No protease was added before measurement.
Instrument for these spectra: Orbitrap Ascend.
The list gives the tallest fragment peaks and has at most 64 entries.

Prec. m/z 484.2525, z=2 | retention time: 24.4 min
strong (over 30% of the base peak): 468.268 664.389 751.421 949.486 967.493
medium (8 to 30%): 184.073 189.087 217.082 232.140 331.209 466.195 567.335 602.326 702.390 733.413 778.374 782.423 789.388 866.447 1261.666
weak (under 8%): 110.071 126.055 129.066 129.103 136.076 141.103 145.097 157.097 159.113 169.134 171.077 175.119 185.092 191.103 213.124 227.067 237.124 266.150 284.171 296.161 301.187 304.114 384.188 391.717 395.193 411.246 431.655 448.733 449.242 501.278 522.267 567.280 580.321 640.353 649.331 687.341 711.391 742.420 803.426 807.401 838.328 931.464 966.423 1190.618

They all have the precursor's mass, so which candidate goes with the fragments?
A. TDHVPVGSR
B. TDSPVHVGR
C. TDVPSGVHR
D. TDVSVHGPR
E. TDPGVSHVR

Option B: TDSPVHVGR. Compare the matched b and y ions: 5 for A, 11 for B, 6 for C, 4 for D and 5 for E.

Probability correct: 0.99
Annotated peaks: 175.119 y1; 232.140 y2; 331.209 y3; 468.268 y4; 567.335 y5; 284.171 y5^2; 664.389 y6; 751.421 y7; 866.447 y8; 217.082 b2; 304.114 b3; 733.413 y7-H2O; 189.087 a2; 967.493 precursor; 129.103 int. VG-CO; 157.097 int. VG; 185.092 int. SP; 110.071 imm(H)